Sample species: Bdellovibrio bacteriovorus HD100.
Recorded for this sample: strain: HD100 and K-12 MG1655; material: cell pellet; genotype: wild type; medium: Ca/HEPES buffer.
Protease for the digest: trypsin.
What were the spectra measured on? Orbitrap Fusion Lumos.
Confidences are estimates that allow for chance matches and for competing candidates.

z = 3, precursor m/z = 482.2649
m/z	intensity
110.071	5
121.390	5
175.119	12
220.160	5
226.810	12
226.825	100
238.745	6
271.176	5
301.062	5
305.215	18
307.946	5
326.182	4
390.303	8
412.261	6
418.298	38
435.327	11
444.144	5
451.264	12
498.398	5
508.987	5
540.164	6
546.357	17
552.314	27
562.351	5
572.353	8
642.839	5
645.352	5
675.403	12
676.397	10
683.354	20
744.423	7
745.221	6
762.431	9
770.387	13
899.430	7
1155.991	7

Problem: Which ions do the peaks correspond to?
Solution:
175.119 y1 +R
451.264 y3 +YI
552.314 y4 +T
683.354 y5 +M
770.387 y6 +S
899.430 y7 +E
418.298 b1 +[+304.2071]-L
546.357 b2 +Q
675.403 b3 +E
762.431 b4 +S
271.176 y2-NH3
744.423 b4-H2O
390.303 a1
305.215 intact tag

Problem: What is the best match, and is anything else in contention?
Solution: [+304.2071]-LQESMTYIR
Confidence: 99%

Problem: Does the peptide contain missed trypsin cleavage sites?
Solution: No missed sites.